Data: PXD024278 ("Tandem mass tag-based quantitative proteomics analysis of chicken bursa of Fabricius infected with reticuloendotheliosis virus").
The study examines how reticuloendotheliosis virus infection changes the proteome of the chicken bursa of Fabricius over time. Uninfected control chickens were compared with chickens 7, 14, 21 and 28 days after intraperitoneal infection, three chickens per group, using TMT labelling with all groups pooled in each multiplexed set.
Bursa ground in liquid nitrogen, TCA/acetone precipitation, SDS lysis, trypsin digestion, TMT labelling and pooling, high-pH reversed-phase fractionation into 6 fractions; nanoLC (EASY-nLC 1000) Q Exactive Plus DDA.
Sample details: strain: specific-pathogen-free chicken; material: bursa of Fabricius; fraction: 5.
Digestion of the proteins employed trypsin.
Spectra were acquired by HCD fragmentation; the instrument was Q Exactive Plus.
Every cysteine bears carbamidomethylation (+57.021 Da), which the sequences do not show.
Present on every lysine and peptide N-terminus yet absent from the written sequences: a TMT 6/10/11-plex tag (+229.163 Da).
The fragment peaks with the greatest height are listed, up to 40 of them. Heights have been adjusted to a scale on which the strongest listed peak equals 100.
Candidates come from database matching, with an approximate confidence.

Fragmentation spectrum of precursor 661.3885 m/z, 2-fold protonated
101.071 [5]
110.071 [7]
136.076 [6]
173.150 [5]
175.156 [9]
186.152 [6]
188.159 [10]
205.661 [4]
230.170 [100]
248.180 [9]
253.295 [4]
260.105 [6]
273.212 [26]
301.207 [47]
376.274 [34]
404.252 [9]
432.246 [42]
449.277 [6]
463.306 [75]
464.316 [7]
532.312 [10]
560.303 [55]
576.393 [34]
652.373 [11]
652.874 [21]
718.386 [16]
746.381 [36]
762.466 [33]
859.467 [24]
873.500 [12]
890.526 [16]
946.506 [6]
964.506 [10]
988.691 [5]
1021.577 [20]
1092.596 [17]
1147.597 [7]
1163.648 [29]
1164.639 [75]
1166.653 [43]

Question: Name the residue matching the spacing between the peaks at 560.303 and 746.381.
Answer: With a residue mass of 186.079, tryptophan (W) matches the gap of 186.078.

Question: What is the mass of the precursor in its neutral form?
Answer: From (m/z − 1.00728) × 2 we get 1320.762 Da.

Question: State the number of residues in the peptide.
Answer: Length: 7 residues.

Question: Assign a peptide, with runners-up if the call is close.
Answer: AMQWISK
Match confidence: high

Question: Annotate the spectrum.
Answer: immonium Q 101.071, intact tag 230.170, internal MQ 260.105, a1 273.212, b1 301.207, y1 376.274, a2 404.252, b2 432.246, y2 463.306, a3 532.312, b3 560.303, y3 576.393, precursor-NH3++ 652.874, a4 718.386, b4 746.381, y4 762.466, b5 859.467, y5-NH3 873.500, y5 890.526, b6 946.506

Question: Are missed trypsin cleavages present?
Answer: It has none.